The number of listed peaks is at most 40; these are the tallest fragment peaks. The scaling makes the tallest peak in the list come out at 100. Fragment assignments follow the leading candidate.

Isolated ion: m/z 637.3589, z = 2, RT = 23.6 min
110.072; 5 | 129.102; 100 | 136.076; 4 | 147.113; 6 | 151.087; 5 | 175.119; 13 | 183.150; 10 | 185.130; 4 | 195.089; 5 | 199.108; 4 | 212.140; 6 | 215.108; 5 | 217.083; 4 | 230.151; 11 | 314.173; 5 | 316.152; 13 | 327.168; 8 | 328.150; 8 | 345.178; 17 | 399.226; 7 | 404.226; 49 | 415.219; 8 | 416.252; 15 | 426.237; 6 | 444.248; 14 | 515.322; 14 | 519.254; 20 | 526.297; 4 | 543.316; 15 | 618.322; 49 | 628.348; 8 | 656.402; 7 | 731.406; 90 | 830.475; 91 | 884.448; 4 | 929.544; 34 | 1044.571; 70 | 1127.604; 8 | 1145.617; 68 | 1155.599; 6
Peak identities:
175.119: y1 +R
404.226: y4 +TAG
519.254: y5 +D
618.322: y6 +V
731.406: y7 +I
830.475: y8 +V
929.544: y9 +V
1044.571: y10 +D
1145.617: y11 +T
230.151: b2 +KT
345.178: b3 +D
444.248: b4 +V
543.316: b5 +V
656.402: b6 +I
1127.604: y11-H2O
212.140: b2-H2O
327.168: b3-H2O
328.150: b3-NH3
426.237: b4-H2O
416.252: a4
515.322: a5
217.083: int(TD)
314.173: int(DVV)
316.152: int(TDV)
415.219: int(TDVV)
Assignment: KTDVVIVDTAGR
Estimated probability: 0.99
PTMs: none; Calculated monoisotopic mass: 1272.7038 Da; Precursor mass error: -0.4 ppm; Intensity explained: 78%; Bonds covered: 9 of 11; Observed mass: 1272.703 Da

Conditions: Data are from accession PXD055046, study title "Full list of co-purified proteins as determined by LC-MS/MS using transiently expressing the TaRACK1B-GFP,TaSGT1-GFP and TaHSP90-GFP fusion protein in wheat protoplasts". Sample species: Triticum aestivum. Sample details: material: protoplasts; genotype: transient expression of TaSGT1-GFP; treatment: bait TaSGT1-GFP; time: 16 h after transfection; extract: immunoprecipitation eluate. Digestion protease: trypsin. Fragment ions were generated by HCD.